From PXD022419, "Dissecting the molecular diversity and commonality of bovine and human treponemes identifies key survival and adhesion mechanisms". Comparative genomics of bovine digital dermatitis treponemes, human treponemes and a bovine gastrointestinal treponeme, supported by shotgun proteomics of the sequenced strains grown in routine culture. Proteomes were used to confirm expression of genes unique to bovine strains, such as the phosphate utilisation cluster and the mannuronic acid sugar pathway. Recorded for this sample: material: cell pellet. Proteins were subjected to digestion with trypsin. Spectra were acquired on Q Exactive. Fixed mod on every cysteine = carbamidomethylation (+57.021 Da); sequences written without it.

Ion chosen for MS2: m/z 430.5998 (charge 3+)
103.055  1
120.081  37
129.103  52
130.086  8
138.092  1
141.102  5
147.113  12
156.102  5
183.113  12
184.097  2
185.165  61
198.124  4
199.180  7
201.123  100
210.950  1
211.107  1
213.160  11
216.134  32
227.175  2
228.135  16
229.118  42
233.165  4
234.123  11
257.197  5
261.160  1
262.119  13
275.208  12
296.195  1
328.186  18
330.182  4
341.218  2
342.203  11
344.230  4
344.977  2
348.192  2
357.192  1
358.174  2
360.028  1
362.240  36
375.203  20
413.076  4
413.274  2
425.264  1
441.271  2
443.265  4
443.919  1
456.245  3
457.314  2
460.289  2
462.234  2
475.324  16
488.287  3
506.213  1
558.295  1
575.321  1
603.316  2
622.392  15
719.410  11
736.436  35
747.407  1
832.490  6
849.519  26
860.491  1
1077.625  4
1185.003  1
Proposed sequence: VIDLLNFISKK
P(correct): 0.99
Mass error: +1.6 ppm | Bond coverage: 9 of 10 | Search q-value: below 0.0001 | Precursor neutral mass: 1288.778 Da
Annotation: 120.081 -> imm(F), 129.103 -> y1-18, 130.086 -> y1-17, 147.113 -> y1, 183.113 -> int. IS-18, 185.165 -> a2, 198.124 -> int. SK-18, 199.180 -> int. LL-28, 201.123 -> int. IS, 213.160 -> b2, 216.134 -> int. SK, 227.175 -> int. LL, 228.135 -> int. LN, 229.118 -> int. ID, 233.165 -> int. FI-28, 234.123 -> int. NF-28, 257.197 -> y2-18, 261.160 -> int. FI, 262.119 -> int. NF, 275.208 -> y2, 328.186 -> b3, 330.182 -> int. FIS-18, 341.218 -> int. LLN, 342.203 -> int. IDL, 344.230 -> y3-18, 348.192 -> int. FIS, 362.240 -> y3, 375.203 -> int. LNF, 413.274 -> a4, 425.264 -> y7^2, 441.271 -> b4, 456.245 -> int. DLLN, 457.314 -> y4-18, 462.234 -> int. NFIS, 475.324 -> y4, 488.287 -> int. LLNF, 622.392 -> y5, 719.410 -> y6-17, 736.436 -> y6, 832.490 -> y7-17, 849.519 -> y7, 1077.625 -> y9